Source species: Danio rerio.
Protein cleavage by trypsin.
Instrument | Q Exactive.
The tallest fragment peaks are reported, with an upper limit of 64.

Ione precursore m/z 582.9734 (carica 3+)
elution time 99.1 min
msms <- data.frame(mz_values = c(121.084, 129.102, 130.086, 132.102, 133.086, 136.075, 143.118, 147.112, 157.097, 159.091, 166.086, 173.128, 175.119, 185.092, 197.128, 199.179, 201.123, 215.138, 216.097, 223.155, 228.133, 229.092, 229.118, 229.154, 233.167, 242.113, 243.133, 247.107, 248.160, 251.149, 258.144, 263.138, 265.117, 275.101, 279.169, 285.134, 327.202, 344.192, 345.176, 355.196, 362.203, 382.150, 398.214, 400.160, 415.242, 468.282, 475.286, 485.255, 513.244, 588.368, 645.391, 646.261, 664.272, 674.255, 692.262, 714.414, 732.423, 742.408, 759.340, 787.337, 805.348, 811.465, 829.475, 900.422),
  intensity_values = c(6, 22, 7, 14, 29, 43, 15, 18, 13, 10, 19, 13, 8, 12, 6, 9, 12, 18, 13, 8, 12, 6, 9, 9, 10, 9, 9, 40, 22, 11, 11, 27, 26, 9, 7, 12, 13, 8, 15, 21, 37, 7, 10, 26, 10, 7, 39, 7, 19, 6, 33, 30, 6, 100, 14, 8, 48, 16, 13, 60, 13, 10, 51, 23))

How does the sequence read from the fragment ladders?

The 3+ precursor at m/z 582.9734 corresponds to a neutral mass of 1745.898 Da.

The y-ion series, read from the C-terminus, with a start of 19.018 (water plus a proton):
y1 147.112: +128.094 = K
y2 248.160: +101.048 = T
y3 362.203: +114.043 = N
y4 475.286: +113.083 = L/I
y5 588.368: +113.082 = L/I
y6 645.391: +57.023 = G
y7 732.423: +87.032 = S
y8 829.475: +97.052 = P
End of the y ladder to MH+: 917.43 = a gap, not read here

Stepping through the b ions from the N-terminus, beginning from a proton (1.007):
b 692.262: +691.255 = a gap, not read here
b 805.348: +113.086 = L/I

From b 805.348, y 829.475 and the neutral mass: 113.09 = L/I

These steps get as far as <691.255>LLPSGLLNTK, leaving the gaps open. Each L may be isoleucine.

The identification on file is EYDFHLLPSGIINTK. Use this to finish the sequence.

EYDFH weighs 691.260, for the gap of 691.255.
The whole peptide comes to 1745.899 Da, against 1745.898 measured.

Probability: 99%
Fragment matches: 129.102 is y1-H2O; 130.086 is y1-NH3; 136.075 is immonium Y; 147.112 is y1; 157.097 is int PS-CO; 185.092 is int PS; 216.097 is int NT; 223.155 is int HL-CO; 228.133 is int IN; 242.113 is int PSG; 248.160 is y2; 251.149 is int HL; 258.144 is int SGI; 265.117 is a2; 275.101 is b2-H2O; 285.134 is int FH; 344.192 is y3-H2O; 345.176 is y3-NH3; 355.196 is int LPSG; 362.203 is y3; 400.160 is int DFH; 415.242 is y8++; 468.282 is int PSGII; 475.286 is y4; 513.244 is int DFHL; 588.368 is y5; 645.391 is y6; 664.272 is a5; 674.255 is b5-H2O; 692.262 is b5; 714.414 is y7-H2O; 732.423 is y7; 787.337 is b6-H2O; 805.348 is b6; 811.465 is y8-H2O; 829.475 is y8; 900.422 is b7-H2O